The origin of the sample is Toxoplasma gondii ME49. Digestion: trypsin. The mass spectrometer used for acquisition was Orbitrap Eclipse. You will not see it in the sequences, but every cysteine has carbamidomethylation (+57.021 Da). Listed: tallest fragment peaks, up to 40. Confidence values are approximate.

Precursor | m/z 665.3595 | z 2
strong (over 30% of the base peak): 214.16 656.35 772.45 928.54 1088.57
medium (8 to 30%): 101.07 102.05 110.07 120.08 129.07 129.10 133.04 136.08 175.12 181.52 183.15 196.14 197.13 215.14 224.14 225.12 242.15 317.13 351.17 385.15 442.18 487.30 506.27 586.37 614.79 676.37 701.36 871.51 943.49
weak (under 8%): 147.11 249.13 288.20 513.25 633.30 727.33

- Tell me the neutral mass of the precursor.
  The m/z less the proton mass (1.00728), all multiplied by 2, is 1328.704 Da.

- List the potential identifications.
  QICGVWVAQLR
Confidence: confident
Other contenders: nothing close

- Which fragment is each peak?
  101.07 a_1; 133.04 imm(C(cam)); 175.12 y_1; 214.16 a_2; 224.14 b_2-18; 225.12 b_2-17; 242.15 b_2; 288.20 y_2; 317.13 internal CGV; 385.15 b_3-17; 442.18 b_4-17; 487.30 y_4; 586.37 y_5; 656.35 prec-18(2+); 727.33 b_6-17; 772.45 y_6; 871.51 y_7; 928.54 y_8; 1088.57 y_9